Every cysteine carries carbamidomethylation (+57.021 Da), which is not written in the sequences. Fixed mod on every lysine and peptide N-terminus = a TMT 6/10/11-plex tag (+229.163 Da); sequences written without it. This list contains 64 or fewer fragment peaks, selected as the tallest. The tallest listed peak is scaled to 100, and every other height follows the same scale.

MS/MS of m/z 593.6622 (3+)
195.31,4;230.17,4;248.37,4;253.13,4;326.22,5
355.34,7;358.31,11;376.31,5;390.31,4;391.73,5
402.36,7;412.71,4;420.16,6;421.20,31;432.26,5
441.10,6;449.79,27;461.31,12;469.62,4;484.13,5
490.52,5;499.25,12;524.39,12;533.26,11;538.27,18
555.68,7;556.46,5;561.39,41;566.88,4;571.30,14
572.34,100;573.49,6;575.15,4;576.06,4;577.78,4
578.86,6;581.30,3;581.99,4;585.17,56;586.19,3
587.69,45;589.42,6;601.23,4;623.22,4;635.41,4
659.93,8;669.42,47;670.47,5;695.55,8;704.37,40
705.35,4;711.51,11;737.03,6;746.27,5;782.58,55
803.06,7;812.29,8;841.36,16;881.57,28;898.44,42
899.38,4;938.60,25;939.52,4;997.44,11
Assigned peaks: 390.31 y3 +TNR, 461.31 y4 +A, 589.42 y5 +Q, 704.37 y6 +D, 841.36 y7 +H, 421.20 y7^2, 898.44 y8 +G, 449.79 y8^2, 997.44 y9 +V, 499.25 y9^2, 711.51 y13^2, 358.31 b1 +Q, 669.42 b4 +PTL, 782.58 b5 +L, 881.57 b6 +V, 938.60 b7 +G, 659.93 b10^2 +HDQ, 695.55 b11^2 +A, 803.06 b13^2 +TN, 571.30 y5-H2O, 572.34 y5-NH3, 538.27 b8^2 or b3-H2O, 587.69 prec-H2O^3, 573.49 y5-NH3 isotope, 670.47 b4 isotope, 705.35 y6 isotope, 899.38 y8 isotope, 939.52 b7 isotope
ID: QPTLLVGHDQATNR (confidence 0.99)
Formula: C73[13C]4H128N23[15N]O24
Theoretical neutral mass: 1777.9638 Da
Matched intensity: 69%
Bond coverage: 10 of 13
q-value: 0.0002
Organism: Paratrimastix pyriformis

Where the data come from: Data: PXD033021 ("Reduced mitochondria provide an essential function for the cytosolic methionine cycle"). The sample was prepared from Paratrimastix pyriformis. Sample conditions: material: cells; tmt channels: differential centrifugation subcellular fractions (LOPIT). Peptides were produced with trypsin as the protease. For these measurements the instrument was Orbitrap Fusion and fragmentation was done by CID. Low-resolution MS/MS; allow 0.5 m/z on fragment masses.